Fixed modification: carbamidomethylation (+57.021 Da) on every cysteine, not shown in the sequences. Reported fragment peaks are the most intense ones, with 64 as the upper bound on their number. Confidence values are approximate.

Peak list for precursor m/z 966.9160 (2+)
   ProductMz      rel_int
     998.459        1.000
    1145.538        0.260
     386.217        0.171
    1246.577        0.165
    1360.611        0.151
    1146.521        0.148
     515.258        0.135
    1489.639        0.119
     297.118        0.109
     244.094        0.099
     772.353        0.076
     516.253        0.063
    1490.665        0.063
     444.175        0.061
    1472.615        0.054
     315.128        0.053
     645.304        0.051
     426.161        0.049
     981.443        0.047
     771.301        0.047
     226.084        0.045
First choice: EANEENTFPEQEEPNR - 98%
Modified residues: none; Molecular formula: C79H117N23O34; Backbone bonds with an ion: 9 of 15; Neutral mass: 1931.817 Da
Fragment ions:
386.217	y3 +PNR
515.258	y4 +E
772.353	y6 +QE
998.459	y8 +PE
1145.538	y9 +F
1246.577	y10 +T
1360.611	y11 +N
1489.639	y12 +E
315.128	b3 +EAN
444.175	b4 +E
981.443	y8-NH3
1472.615	y12-NH3
297.118	b3-H2O
426.161	b4-H2O
226.084	int NE-H2O
244.094	int NE

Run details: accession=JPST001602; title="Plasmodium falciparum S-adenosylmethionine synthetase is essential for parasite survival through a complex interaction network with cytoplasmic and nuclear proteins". Conditions of this sample: organism: Plasmodium falciparum; strain: NF54; extract: streptavidin pull-down of biotinylated proteins; method: nanoLC-MS/MS Orbitrap Exploris 480 DDA positive mode. Peptides were generated by digestion with trypsin. The spectra were recorded with HCD fragmentation.